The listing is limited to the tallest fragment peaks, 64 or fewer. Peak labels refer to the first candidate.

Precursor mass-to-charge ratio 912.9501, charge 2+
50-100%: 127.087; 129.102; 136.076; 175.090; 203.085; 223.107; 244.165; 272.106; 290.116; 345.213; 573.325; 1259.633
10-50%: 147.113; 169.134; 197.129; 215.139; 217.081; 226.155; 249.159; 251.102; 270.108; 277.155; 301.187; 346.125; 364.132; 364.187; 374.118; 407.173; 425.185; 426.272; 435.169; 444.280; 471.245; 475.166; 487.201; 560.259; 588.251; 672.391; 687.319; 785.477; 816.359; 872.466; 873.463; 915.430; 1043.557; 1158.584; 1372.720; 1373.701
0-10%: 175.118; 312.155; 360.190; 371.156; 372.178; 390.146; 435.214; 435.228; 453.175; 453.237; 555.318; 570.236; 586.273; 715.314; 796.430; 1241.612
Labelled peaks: 147.113: y1, 244.165: y2, 345.213: y3, 444.280: y4, 573.325: y5, 672.391: y6, 785.477: y7, 1043.557: y9, 1158.584: y10, 1259.633: y11, 1372.720: y12, 203.085: b2, 290.116: b3, 453.175: b4, 129.102: y1-H2O, 226.155: y2-H2O, 426.272: y4-H2O, 555.318: y5-H2O, 1241.612: y11-H2O, 272.106: b3-H2O, 435.169: b4-H2O, 175.090: a2, 425.185: a4, 197.129: IT-H2O internal, 215.139: IT internal, 217.081: TD internal, 223.107: SY-CO internal, 249.159: YI-CO internal, 251.102: SY internal, 277.155: YI internal, 346.125: TDE internal, 364.187: SYI internal, 372.178: EEL internal, 374.118: DEE internal, 471.245: EELV internal, 475.166: TDEE internal, 487.201: DEEL internal, 136.076: immonium Y
Ranking:
1. AMSYITDEELVEVTPK (almost certain, 99%)
PTMs: none
Elemental formula: C80H129N17O29S
Mass error: -0.3 ppm
Explained intensity: 76%
Precursor neutral mass: 1823.886 Da

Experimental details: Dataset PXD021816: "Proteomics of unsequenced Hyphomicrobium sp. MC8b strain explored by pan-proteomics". Species: Hyphomicrobium sp. MC8b. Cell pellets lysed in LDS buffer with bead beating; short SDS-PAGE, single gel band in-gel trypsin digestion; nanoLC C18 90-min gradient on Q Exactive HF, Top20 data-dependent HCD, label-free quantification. The sample: strain: MC8b; material: cells; medium: mineral minimal medium; time: exponential phase; genome: PRJEB40967. The digest was prepared with trypsin. Instrument used: Q Exactive HF.